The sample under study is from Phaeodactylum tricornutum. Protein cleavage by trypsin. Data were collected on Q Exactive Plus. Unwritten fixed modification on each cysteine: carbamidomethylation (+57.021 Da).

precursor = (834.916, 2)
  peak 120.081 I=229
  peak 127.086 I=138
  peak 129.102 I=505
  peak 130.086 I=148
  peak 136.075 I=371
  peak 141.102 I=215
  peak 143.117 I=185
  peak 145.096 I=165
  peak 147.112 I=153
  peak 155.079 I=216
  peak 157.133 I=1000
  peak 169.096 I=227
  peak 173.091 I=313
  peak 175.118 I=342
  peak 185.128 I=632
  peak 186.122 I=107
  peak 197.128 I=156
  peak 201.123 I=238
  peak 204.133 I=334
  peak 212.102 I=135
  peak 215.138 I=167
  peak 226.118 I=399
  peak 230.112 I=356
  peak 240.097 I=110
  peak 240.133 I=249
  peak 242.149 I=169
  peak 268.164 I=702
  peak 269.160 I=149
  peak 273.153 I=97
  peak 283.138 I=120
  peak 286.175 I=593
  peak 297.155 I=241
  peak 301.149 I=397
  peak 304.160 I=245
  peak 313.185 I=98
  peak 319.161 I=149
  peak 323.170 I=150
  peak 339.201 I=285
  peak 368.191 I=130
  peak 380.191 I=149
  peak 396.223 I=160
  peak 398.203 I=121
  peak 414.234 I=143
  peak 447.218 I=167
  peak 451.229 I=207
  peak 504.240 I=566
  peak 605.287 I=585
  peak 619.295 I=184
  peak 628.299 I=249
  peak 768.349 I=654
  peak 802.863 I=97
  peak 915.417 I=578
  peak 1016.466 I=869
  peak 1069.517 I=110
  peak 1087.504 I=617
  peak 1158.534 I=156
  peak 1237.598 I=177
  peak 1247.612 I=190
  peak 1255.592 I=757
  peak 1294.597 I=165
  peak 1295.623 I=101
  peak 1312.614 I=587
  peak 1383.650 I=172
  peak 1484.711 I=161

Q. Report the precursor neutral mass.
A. It comes to 1667.817 Da, via (m/z − 1.00728) × 2.

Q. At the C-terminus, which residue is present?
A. Lysine, i.e. K.

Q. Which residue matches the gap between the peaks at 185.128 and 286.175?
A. Peak-to-peak difference 101.047; matches threonine (T), residue mass 101.048.

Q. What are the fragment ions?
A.
imm F 120.081
int GP-CO 127.086
y1-H2O 129.102
y1-NH3 130.086
imm Y 136.075
int PA-CO 141.102
int TA-CO 145.096
y1 147.112
int GP 155.079
a2 157.133
int PA 169.096
int TA 173.091
b2 185.128
y2-H2O 186.122
int IT-H2O 197.128
y2 204.133
int TAG-H2O 212.102
int IT 215.138
int AGP 226.118
int TAG 230.112
int PAA 240.133
b3-H2O 268.164
b3 286.175
int AGPA 297.155
y3-H2O 301.149
y3 319.161
b4-H2O 339.201
b5-H2O 396.223
b5 414.234
y5 447.218
y6 504.240
y7 605.287
y13-H2O^2 619.295
y13^2 628.299
y8 768.349
y9 915.417
y10 1016.466
y11 1087.504
y12 1158.534
y13 1255.592
y14-H2O 1294.597
y14 1312.614
y15 1383.650

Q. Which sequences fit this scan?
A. {"AITAGPAATFYTGGADGK": "99%"}

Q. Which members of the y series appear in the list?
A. y1, y2, y3, y5, y6, y7, y8, y9, y10, y11, y12, y13, y14 and y15.

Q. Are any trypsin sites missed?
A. No site was missed.

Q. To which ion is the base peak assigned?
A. The ion a2 gives the peak at m/z 157.133; it corresponds to the first 2 residues (AI), charge 1+, minus CO.

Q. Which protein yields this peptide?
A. C3H1-type domain-containing protein (PHATRDRAFT_47824, B7G517), residues 439 to 456.